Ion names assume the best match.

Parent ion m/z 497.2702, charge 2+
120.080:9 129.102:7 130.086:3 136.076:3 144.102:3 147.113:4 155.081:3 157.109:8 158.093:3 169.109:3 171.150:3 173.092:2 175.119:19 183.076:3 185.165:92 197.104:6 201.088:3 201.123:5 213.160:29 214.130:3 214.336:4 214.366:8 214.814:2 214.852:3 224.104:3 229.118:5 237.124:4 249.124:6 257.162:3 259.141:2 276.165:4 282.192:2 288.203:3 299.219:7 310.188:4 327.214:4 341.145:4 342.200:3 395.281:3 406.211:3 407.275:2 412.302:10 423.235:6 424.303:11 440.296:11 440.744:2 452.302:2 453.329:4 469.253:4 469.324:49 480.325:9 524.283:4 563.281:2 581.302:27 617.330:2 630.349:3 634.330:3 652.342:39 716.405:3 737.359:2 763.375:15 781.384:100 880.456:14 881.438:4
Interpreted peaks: 175.119 y(1) +R, 276.165 y(2) +T, 423.235 y(3) +F, 524.283 y(4) +T, 581.302 y(5) +G, 652.342 y(6) +A, 781.384 y(7) +E, 880.456 y(8) +V, 213.160 b(2) +LV, 342.200 b(3) +E, 157.109 y(1)-H2O, 158.093 y(1)-NH3, 259.141 y(2)-NH3, 406.211 y(3)-NH3, 634.330 y(6)-H2O, 763.375 y(7)-H2O, 185.165 a(2), 173.092 int. EA-CO, 183.076 int. EA-H2O, 201.088 int. EA, 201.123 int. VE-CO, 229.118 int. VE, 249.124 int. TF, 120.080 imm F
Leading candidate: LVEAGTFTR
ID confidence: 99%
Chemical formula: C44H72N12O14 | Matched intensity: 65% | Backbone bonds with an ion: 8 of 8 | Measured neutral mass: 992.526 Da

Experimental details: Enzyme: trypsin. Measured on Q Exactive HF (HCD).